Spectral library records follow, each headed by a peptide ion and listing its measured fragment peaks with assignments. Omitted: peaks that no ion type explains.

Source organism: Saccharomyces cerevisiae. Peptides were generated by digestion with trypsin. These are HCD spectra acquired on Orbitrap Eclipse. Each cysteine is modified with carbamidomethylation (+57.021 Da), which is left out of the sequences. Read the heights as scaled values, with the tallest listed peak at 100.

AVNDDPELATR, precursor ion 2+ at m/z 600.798
    "143.118","50" a2
    "171.113","19" b2
    "175.120","13" y1
    "202.083","4" int ND-CO
    "230.078","12" int ND
    "276.168","5" y2
    "285.157","5" b3
    "343.696","6" y6++
    "345.105","11" int NDD
    "347.205","9" y3
    "401.209","5" y7++
    "460.289","8" y4
    "589.333","4" y5
    "686.385","100" y6
    "801.412","31" y7
    "916.439","15" y8
    "1013.458","7" y9-NH3
    "1030.482","42" y9
Posterior probability: 99%

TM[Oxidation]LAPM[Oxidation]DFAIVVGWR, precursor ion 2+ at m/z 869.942
    "159.092","8" imm. W
    "175.119","29" y1
    "249.091","48" b2
    "362.175","78" b3
    "433.213","12" b4
    "517.287","12" y4
    "616.361","16" y5
    "653.835","39" y11++
    "729.447","11" y6
    "800.479","13" y7
    "947.552","12" y8
    "1062.578","17" y9
    "1242.665","100" y11-CH4SO
    "1306.661","85" y11
    "1313.695","12" y12-CH4SO
    "1314.702","14" y12-CH4SO isotope
    "1377.700","15" y12
Posterior probability: 99%

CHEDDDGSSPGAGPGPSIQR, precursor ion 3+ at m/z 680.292
    "175.120","25" y1
    "186.088","7" int GAG
    "226.119","11" int PGA
    "242.115","6" int SPG
    "283.141","16" int PGAG
    "298.098","23" b2
    "300.677","10" y5++
    "303.179","10" y2
    "377.715","34" y7++
    "406.224","16" y8++
    "427.140","11" b3
    "509.775","7" y11-H2O++
    "518.781","80" y11++
    "600.347","37" y5
    "657.370","49" y6
    "754.422","100" y7
    "772.228","12" b6
    "811.443","71" y8
    "829.242","18" b7
    "882.482","13" y9
    "898.264","24" b8-H2O
    "916.275","20" b8
    "939.500","40" y10
    "985.294","41" b9-H2O
    "1003.304","29" b9
    "1036.554","37" y11
Posterior probability: 99%

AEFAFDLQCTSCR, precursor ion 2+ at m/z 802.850
    "173.093","23" a2
    "175.120","39" y1
    "201.088","55" b2
    "330.146","22" b3-H2O
    "334.140","11" int AFD
    "348.156","61" b3
    "419.194","29" b4
    "422.182","13" y3
    "481.210","11" int FAFD
    "523.231","26" y4
    "683.261","53" y5
    "794.295","13" y6-NH3
    "811.320","68" y6
    "924.404","73" y7
    "1039.430","100" y8
    "1186.499","100" y9
    "1257.537","49" y10
    "1404.606","20" y11
Posterior probability: 99%

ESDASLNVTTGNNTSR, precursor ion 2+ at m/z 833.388
    "175.119","12" y1
    "314.098","19" b3-H2O
    "332.109","10" b3
    "385.135","7" b4-H2O
    "472.168","13" b5-H2O
    "477.247","6" y4
    "490.177","8" b5
    "648.306","23" y6
    "717.302","9" b7
    "749.353","30" y7
    "798.360","7" b8-H2O
    "850.400","100" y8
    "949.469","42" y9
    "1046.473","7" y10-NH3
    "1063.510","75" y10
    "1159.567","7" y11-NH3
    "1176.592","26" y11
    "1263.623","22" y12
Posterior probability: 99%